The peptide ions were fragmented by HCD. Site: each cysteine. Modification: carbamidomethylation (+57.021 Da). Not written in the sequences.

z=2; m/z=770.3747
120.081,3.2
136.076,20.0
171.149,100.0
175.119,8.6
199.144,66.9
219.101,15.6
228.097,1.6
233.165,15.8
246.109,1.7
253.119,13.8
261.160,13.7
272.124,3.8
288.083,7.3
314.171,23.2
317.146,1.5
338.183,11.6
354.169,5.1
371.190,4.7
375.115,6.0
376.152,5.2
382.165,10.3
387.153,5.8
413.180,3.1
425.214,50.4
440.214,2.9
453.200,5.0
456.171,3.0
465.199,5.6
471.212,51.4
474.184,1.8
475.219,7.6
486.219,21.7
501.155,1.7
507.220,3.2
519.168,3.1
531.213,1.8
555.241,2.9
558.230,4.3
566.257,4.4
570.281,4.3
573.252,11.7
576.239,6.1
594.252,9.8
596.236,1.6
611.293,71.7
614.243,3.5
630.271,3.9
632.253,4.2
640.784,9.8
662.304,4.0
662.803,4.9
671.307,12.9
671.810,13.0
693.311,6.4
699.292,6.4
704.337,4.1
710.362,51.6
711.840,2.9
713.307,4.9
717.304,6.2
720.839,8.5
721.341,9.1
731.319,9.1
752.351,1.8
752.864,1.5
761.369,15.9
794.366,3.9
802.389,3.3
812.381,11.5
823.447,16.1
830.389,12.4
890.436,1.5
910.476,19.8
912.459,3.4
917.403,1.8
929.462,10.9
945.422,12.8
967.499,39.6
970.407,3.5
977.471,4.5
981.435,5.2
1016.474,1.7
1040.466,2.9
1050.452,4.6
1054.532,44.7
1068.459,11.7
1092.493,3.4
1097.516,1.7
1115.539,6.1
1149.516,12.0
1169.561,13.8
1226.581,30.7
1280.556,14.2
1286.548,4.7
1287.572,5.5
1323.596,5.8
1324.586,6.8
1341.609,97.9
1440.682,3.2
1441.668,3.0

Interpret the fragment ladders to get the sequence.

The neutral mass calculated from the precursor m/z 770.3747 and charge 2+ is 1538.735 Da.

For the y series, read from the C-terminus and start from water plus a proton (19.018):
y1 175.119: +156.101 = R
y2 338.183: +163.064 = Y
y3 425.214: +87.031 = S
y4 611.293: +186.079 = W
y5 710.362: +99.069 = V
y6 823.447: +113.085 = L/I
y7 910.476: +87.029 = S
y8 967.499: +57.023 = G
y9 1054.532: +87.033 = S
y10 1169.561: +115.029 = D
y11 1226.581: +57.020 = G
y12 1341.609: +115.028 = D
y13 1440.682: +99.073 = V
Interval from the last y ion to the full peptide (MH+): 99.06 = V

Reading the b ions from the N-terminus, with a proton (1.007) as the start:
b2 199.144: +198.137 = maybe V + V
b3 314.171: +115.027 = D
b4 371.190: +57.019 = G
b5 486.219: +115.029 = D
b6 573.252: +87.033 = S
b7 630.271: +57.019 = G
b8 717.304: +87.033 = S
b9 830.389: +113.085 = L/I
b10 929.462: +99.073 = V
b11 1115.539: +186.077 = W
The gap from the last b ion to the whole peptide (MH+, less water) is 406.19, which corresponds to a stretch of undetermined residues

This spectrum was matched to VVDGDSGSIVWSYR, which has a computed mass of 1538.737 Da. These steps cannot tell L from I.

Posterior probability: 99%
Ion assignments: 136.076 (imm Y) | 171.149 (a2) | 175.119 (y1) | 199.144 (b2) | 272.124 (internal-VDG) | 288.083 (internal-DGD) | 314.171 (b3) | 338.183 (y2) | 371.190 (b4) | 375.115 (internal-DGDS) | 387.153 (internal-VDGD) | 425.214 (y3) | 486.219 (b5) | 555.241 (b6-18) | 573.252 (b6) | 611.293 (y4) | 630.271 (b7) | 662.304 (y12-18^2) | 662.803 (y12-18^2 13C) | 671.307 (y12^2) | 671.810 (y12^2 13C) | 699.292 (b8-18) | 710.362 (y5) | 711.840 (y13-18^2) | 717.304 (b8) | 720.839 (y13^2) | 721.341 (y13^2 13C) | 761.369 (parent-18^2) | 812.381 (b9-18) | 823.447 (y6) | 830.389 (b9) | 910.476 (y7) | 929.462 (b10) | 967.499 (y8) | 1054.532 (y9) | 1115.539 (b11) | 1169.561 (y10) | 1226.581 (y11) | 1323.596 (y12-18) | 1324.586 (y12-17) | 1341.609 (y12) | 1440.682 (y13)